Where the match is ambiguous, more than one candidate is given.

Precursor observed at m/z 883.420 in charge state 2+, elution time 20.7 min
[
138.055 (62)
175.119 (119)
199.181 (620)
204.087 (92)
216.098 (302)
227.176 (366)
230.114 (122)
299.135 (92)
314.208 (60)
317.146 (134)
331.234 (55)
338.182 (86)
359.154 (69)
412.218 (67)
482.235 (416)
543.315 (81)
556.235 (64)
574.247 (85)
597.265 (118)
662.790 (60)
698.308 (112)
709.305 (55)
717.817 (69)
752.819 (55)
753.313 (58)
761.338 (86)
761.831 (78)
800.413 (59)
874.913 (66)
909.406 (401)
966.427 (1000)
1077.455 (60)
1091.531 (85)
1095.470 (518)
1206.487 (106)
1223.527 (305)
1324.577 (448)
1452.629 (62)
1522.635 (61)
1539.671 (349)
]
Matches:
1) IISQTQEGPNTDGSYR [99%]
Mods: none | Formula: C73H116N22O29 | Calculated monoisotopic mass: 1764.8279 Da | Backbone bonds with an ion: 12 of 15 | Organism: Psylliodes chrysocephalus | Observed mass: 1764.825 Da
Fragment assignments: y1 (175.119); a2 (199.181); internal SQ (216.098); b2 (227.176); internal QT (230.114); internal SQT-H2O (299.135); b3 (314.208); internal SQT (317.146); y2 (338.182); internal TQE (359.154); y4 (482.235); b5 (543.315); y5 (597.265); y12++ (662.790); y6 (698.308); y13-H2O++ (717.817); y14-H2O++ (761.338); y14-NH3++ (761.831); b7 (800.413); p-NH3++ (874.913); y8 (909.406); y9 (966.427); y10-H2O (1077.455); y10 (1095.470); y11 (1223.527); y12 (1324.577); y13 (1452.629); y14-NH3 (1522.635); y14 (1539.671)

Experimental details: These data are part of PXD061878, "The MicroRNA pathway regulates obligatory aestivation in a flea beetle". The sample derives from Psylliodes chrysocephalus. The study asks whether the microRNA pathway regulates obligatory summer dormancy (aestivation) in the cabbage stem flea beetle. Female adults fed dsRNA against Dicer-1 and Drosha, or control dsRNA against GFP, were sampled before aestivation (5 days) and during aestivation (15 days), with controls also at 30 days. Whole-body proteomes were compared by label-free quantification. The sample: material: whole body, adult females (pool of 4). Peptides were generated by digestion with trypsin. The instrument was Q Exactive, and the fragmentation method was HCD.